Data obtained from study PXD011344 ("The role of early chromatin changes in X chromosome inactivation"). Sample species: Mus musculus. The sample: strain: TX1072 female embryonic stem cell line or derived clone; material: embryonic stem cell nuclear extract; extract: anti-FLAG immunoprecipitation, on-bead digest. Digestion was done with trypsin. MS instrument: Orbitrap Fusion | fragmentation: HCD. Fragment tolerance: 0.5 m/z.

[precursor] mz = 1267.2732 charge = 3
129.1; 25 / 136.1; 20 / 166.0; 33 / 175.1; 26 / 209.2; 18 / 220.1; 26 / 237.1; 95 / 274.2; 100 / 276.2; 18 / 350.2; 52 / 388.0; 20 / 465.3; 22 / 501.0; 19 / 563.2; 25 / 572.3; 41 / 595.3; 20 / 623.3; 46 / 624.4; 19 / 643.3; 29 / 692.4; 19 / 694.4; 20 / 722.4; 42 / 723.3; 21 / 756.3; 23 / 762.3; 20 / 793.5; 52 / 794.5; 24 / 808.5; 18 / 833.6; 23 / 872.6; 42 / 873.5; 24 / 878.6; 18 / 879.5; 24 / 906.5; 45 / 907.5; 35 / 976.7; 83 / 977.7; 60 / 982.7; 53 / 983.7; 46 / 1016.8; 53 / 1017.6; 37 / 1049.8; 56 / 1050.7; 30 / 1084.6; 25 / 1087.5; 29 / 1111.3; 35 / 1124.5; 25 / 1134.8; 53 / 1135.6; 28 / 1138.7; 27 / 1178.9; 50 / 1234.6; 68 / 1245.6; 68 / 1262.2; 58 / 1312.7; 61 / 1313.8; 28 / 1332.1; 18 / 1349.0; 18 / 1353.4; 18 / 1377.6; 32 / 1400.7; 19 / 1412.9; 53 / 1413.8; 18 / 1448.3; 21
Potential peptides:
#1 VHLDSAVALAAESPVNMMPWQGDTNNMIDRFDVR [90%]
Molecular formula: C163H255N47O52S3; Mass error: +1.6 ppm; Matched intensity: 34%; Species: Mus musculus; Precursor neutral mass: 3798.798 Da
Explained peaks: y1 +R (175.1); y2 +V (274.2); y5 +RFD (692.4); y16++ (982.7); y33+++ (1234.6); b2 +VH (237.1); b3 +L (350.2); b4 +D (465.3); b6 +SA (623.3); b7 +V (722.4); b8 +A (793.5); b9 +L (906.5); b21++ (1124.5); a2 (209.2); a6 (595.3); a7 (694.4); b6 M+1 (624.4); b7 M+1 (723.3); b8 M+1 (794.5)